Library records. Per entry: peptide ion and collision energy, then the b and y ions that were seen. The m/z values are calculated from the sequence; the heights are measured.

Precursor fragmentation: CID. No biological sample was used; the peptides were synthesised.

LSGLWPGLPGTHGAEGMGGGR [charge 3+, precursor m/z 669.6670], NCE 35
201.123 0.002 [b2], 232.140 0.001 [y2], 239.116 0.001 [y5++], 258.145 0.009 [b3], 289.162 0.001 [y3], 332.148 0.001 [y7++], 346.183 0.002 [y4], 367.666 0.001 [y8++],
371.229 0.020 [b4], 396.177 0.001 [y9++], 464.706 0.003 [y10++], 477.224 0.001 [y5], 515.230 0.003 [y11++], 534.245 0.006 [y6], 543.741 0.001 [y12++], 557.308 0.151 [b5],
592.267 0.090 [y13++], 637.338 0.003 [b13++], 654.361 0.012 [b6], 663.288 0.001 [y7], 672.857 0.001 [b14++], 677.320 0.016 [y15++], 711.382 0.003 [b7], 725.846 1.000 [y16++],
734.325 0.002 [y8], 737.378 0.003 [b15++], 765.889 0.001 [b16++], 791.346 0.008 [y9], 818.886 0.346 [y17++], 824.466 0.018 [b8], 831.409 0.002 [b17++], 859.920 0.001 [b18++],
875.428 0.009 [y18++], 888.430 0.001 [b19++], 903.939 0.078 [y19++], 916.941 0.002 [b20++], 921.519 0.003 [b9], 928.405 0.002 [y10], 947.455 0.022 [y20++], 978.541 0.001 [b10],
1029.453 0.001 [y11], 1079.588 0.001 [b11], 1086.474 0.001 [y12], 1183.527 0.005 [y13], 1216.647 0.001 [b12], 1296.611 0.001 [y14], 1353.633 0.001 [y15], 1450.686 0.001 [y16]

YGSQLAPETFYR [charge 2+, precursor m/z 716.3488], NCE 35
221.092 0.006 [b2], 308.124 0.013 [b3], 338.182 0.019 [y2], 406.701 0.011 [y6++], 436.183 0.040 [b4], 442.219 0.010 [y7++], 485.251 0.026 [y3], 498.761 0.003 [y8++],
549.267 0.133 [b5], 562.790 0.021 [y9++], 586.298 0.051 [y4], 606.306 0.029 [y10++], 620.304 0.309 [b6], 634.817 0.004 [y11++], 812.394 1.000 [y6], 846.399 0.010 [b8],
883.431 0.512 [y7], 947.447 0.014 [b9], 996.515 0.149 [y8], 1094.515 0.012 [b10], 1124.573 0.009 [y9], 1211.605 0.002 [y10], 1257.579 0.017 [b11], 1268.627 0.003 [y11]

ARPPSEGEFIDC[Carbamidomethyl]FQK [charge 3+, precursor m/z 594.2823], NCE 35
228.146 0.041 [b2], 275.171 0.018 [y2], 291.639 0.008 [y4++], 319.666 0.004 [b6++], 325.198 0.007 [b3], 348.177 0.012 [b7++], 349.152 0.023 [y5++], 405.694 0.102 [y6++],
412.698 0.234 [b8++], 422.240 0.048 [y3], 422.251 0.048 [b4], 479.229 0.251 [y7++], 486.233 0.501 [b9++], 509.283 0.035 [b5], 542.775 1.000 [b10++], 543.750 0.102 [y8++],
572.261 0.078 [y9++], 582.270 0.144 [y4], 600.288 0.018 [b11++], 638.326 0.037 [b6], 680.298 0.145 [y11++], 680.304 0.145 [b12++], 695.347 0.036 [b7], 697.297 0.485 [y5],
753.838 0.078 [b13++], 777.351 0.082 [y13++], 810.381 0.292 [y6], 817.867 0.760 [b14++], 824.390 0.186 [b8], 855.401 0.009 [y14++], 957.450 0.097 [y7], 971.458 0.120 [b9],
1084.542 0.013 [b10], 1086.492 0.002 [y8], 1143.514 0.003 [y9], 1199.569 0.002 [b11], 1359.589 0.001 [y11], 1359.600 0.001 [b12]

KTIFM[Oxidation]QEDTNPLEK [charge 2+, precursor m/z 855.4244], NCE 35
276.155 0.101 [y2], 343.234 0.059 [b3], 389.239 0.035 [y3], 473.230 0.030 [y8++], 486.292 0.813 [y4], 490.302 0.143 [b4], 505.237 0.012 [b8++], 537.259 0.022 [y9++],
555.760 0.080 [b9++], 600.335 0.116 [y5], 610.777 0.063 [y10++], 612.782 0.180 [b10++], 637.338 0.090 [b5], 661.308 0.105 [b11++], 684.311 0.193 [y11++], 701.383 1.000 [y6],
717.850 0.040 [b12++], 740.853 0.305 [y12++], 765.396 0.119 [b6], 782.372 0.106 [b13++], 791.377 0.362 [y13++], 816.410 0.367 [y7], 894.439 0.139 [b7], 945.452 0.468 [y8],
1009.466 0.747 [b8], 1073.511 0.251 [y9], 1110.514 0.080 [b9], 1220.546 0.303 [y10], 1224.557 0.687 [b10], 1321.609 0.022 [b11], 1367.615 0.311 [y11], 1434.693 0.227 [b12],
1480.699 0.139 [y12], 1563.736 0.170 [b13], 1581.746 0.153 [y13]